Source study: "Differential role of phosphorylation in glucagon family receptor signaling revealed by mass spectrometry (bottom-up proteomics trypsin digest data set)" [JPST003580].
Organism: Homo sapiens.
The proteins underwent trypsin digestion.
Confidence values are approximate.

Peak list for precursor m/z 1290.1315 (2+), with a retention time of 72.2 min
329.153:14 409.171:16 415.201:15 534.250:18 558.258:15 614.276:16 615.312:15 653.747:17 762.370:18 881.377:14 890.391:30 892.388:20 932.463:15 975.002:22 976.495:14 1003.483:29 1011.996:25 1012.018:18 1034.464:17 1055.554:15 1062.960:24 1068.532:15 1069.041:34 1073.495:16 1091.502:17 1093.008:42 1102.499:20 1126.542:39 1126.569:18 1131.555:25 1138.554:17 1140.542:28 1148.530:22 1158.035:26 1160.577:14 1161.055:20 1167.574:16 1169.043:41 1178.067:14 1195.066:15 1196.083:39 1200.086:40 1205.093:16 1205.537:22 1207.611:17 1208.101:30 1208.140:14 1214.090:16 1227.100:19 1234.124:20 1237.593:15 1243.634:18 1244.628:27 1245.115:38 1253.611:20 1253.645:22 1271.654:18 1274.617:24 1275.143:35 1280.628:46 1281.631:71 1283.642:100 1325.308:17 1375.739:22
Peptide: RTLSSSTQASLEIDSLFEGIDFY
Confidence: 0.60
Identified fragments: 329.153 is y(2), 614.276 is y(5), 615.312 is b(6)-NH3, 890.391 is y(7), 932.463 is b(9), 1003.483 is y(8), 1011.996 is b(19)^2, 1068.532 is b(20)^2, 1069.041 is b(20)^2+i, 1205.537 is y(10), 1243.634 is b(12)-H2O, 1244.628 is b(12)-NH3, 1281.631 is parent-NH3^2